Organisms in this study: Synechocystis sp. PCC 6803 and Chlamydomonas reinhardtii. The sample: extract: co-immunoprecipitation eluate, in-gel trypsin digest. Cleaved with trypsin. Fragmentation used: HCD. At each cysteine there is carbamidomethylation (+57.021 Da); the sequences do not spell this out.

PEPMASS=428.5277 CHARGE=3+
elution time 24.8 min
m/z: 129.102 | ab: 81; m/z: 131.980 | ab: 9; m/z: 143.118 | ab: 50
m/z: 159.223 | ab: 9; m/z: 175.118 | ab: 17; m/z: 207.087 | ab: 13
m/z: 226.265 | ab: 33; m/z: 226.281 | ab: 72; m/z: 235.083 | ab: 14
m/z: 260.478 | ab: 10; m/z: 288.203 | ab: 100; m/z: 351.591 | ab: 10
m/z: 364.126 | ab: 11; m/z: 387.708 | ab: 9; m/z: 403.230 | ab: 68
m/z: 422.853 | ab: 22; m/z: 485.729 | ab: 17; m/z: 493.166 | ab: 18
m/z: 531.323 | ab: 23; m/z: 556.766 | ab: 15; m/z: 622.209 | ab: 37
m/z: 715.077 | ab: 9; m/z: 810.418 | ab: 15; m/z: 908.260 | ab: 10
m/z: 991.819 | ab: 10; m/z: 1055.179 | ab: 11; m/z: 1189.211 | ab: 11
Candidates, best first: {"N[-17.0265]HEEEMKDLR": "medium, 70%", "other": "very low, 30%"}
Neutral mass: 1282.561 Da
Marked peaks:
m/z 175.118: y1
m/z 207.087: a2
m/z 235.083: b2
m/z 288.203: y2
m/z 364.126: b3
m/z 403.230: y3
m/z 422.853: p-NH3+++
m/z 493.166: b4
m/z 531.323: y4
m/z 622.209: b5